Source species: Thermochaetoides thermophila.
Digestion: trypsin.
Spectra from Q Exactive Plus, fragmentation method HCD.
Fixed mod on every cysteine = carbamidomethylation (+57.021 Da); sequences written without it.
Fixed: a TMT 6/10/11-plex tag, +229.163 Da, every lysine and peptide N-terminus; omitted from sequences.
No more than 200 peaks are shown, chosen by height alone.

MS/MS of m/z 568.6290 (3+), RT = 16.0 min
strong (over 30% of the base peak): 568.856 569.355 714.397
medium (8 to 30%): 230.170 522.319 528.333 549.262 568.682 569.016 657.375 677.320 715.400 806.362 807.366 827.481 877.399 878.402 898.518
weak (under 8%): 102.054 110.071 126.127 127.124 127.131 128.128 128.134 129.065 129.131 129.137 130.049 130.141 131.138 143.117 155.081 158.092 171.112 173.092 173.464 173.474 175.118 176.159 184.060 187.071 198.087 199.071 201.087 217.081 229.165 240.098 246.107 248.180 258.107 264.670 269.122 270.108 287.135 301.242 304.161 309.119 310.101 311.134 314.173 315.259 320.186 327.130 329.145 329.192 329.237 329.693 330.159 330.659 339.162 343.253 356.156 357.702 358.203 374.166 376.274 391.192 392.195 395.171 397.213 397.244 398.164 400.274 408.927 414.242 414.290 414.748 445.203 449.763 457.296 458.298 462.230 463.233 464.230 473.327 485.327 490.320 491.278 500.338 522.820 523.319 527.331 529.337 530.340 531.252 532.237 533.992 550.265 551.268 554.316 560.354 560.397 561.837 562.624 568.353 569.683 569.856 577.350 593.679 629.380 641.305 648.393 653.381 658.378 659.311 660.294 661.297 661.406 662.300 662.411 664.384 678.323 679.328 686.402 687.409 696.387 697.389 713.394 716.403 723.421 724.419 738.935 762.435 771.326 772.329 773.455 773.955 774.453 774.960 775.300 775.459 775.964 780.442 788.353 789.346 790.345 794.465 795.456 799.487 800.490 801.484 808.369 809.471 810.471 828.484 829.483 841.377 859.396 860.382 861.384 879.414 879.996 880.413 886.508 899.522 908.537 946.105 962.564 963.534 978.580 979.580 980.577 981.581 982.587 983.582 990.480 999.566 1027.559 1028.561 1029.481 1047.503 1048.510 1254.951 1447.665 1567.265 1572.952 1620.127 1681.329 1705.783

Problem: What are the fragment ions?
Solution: 175.118 -> y_1, 304.161 -> y_2, 391.192 -> y_3, 462.230 -> y_4, 549.262 -> y_5, 677.320 -> y_6, 339.162 -> y_6²⁺, 806.362 -> y_7, 877.399 -> y_8, 990.480 -> y_9, 1047.503 -> y_10, 329.237 -> b_1, 400.274 -> b_2, 457.296 -> b_3, 528.333 -> b_4, 657.375 -> b_5, 714.397 -> b_6, 827.481 -> b_7, 898.518 -> b_8, 1027.559 -> b_9, 158.092 -> y_1-NH3, 287.135 -> y_2-NH3, 374.166 -> y_3-NH3, 445.203 -> y_4-NH3, 531.252 -> y_5-H2O, 532.237 -> y_5-NH3, 659.311 -> y_6-H2O, 660.294 -> y_6-NH3, 330.159 -> y_6-H2O²⁺, 788.353 -> y_7-H2O, 395.171 -> y_7-NH3²⁺, 859.396 -> y_8-H2O, 696.387 -> b_6-H2O, 809.471 -> b_7-H2O, 301.242 -> a_1, 500.338 -> a_4, 629.380 -> a_5, 686.402 -> a_6, 799.487 -> a_7, 999.566 -> a_9, 562.624 -> prec-H2O³⁺, 129.065 -> int. AG, 143.117 -> int. GL-CO, 171.112 -> int. GL, 173.092 -> int. AE-CO, 187.071 -> int. EG, 199.071 -> int. SE-H2O, 201.087 -> int. AE, 217.081 -> int. SE, 240.098 -> int. EQ-H2O, 246.107 -> int. SAS, 258.107 -> int. EQ, 311.134 -> int. AEQ-H2O, 329.145 -> int. AEQ, 102.054 -> imm E, 230.170 -> tag ion, 126.127 -> reporter, 127.124 -> reporter, 127.131 -> reporter, 128.128 -> reporter, 128.134 -> reporter, 129.131 -> reporter, 129.137 -> reporter, 130.141 -> reporter, 131.138 -> reporter, 330.659 -> y_6-H2O²⁺ 13C, 392.195 -> y_3 13C, 458.298 -> b_3 13C, 463.233 -> y_4 13C, 529.337 -> b_4 13C, 530.340 -> b_4 13C2, 550.265 -> y_5 13C, 551.268 -> y_5 13C2, 658.378 -> b_5 13C, 661.297 -> y_6-NH3 13C, 662.300 -> y_6-NH3 13C2, 678.323 -> y_6 13C, 679.328 -> y_6 13C2, 687.409 -> a_6 13C, 697.389 -> b_6-H2O 13C, 715.400 -> b_6 13C, 716.403 -> b_6 13C2, 800.490 -> a_7 13C, 807.366 -> y_7 13C, 808.369 -> y_7 13C2, 810.471 -> b_7-H2O 13C, 828.484 -> b_7 13C, 829.483 -> b_7 13C2, 878.402 -> y_8 13C, 899.522 -> b_8 13C, 1028.561 -> b_9 13C, 1048.510 -> y_10 13C

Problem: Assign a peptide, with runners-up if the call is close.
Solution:
  VAGAEGLAEQSASER | high, 99%

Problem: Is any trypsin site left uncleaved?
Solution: No missed sites.

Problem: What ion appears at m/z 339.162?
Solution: m/z 339.162, ion y_6²⁺, the last 6 residues (QSASER), charge 2+.